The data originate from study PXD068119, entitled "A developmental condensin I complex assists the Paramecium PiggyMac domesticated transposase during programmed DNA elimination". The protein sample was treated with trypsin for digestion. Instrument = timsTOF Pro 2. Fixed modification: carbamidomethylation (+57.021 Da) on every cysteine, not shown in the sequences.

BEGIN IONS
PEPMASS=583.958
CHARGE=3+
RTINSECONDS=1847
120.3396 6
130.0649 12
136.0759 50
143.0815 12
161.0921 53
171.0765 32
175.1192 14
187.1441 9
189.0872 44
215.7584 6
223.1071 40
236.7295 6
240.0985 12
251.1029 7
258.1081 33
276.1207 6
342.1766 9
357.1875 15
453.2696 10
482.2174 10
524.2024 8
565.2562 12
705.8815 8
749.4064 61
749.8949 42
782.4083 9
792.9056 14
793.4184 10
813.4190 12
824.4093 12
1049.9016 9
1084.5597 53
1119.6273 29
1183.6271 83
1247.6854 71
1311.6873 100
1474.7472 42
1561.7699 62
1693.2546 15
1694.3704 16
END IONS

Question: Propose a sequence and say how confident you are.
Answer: {"TSSYQVDRPPIM(+15.99)PSR": "99%"}

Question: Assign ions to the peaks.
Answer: 136.08 [imm. Y], 161.09 [a2], 171.08 [b2-H2O], 175.12 [y1], 189.09 [b2], 223.11 [internal SY-CO], 251.10 [internal SY], 258.11 [b3-H2O], 276.12 [b3], 342.18 [y3-NH3], 1084.56 [y9], 1119.63 [y10-CH4SO], 1183.63 [y10], 1247.69 [y11-CH4SO], 1311.69 [y11], 1474.75 [y12], 1561.77 [y13]

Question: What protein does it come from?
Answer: PiggyBac transposable element-derived protein domain-containing protein (GSPATT00012475001, A0D1N4), residues 366 to 380 (shared; other genes: 1).

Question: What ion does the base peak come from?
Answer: Assignment for m/z 1311.6873: y11, i.e. the last 11 residues (QVDRPPIMPSR), charge 1+.

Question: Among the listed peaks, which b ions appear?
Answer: b2 and b3.

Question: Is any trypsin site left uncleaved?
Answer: Zero missed sites.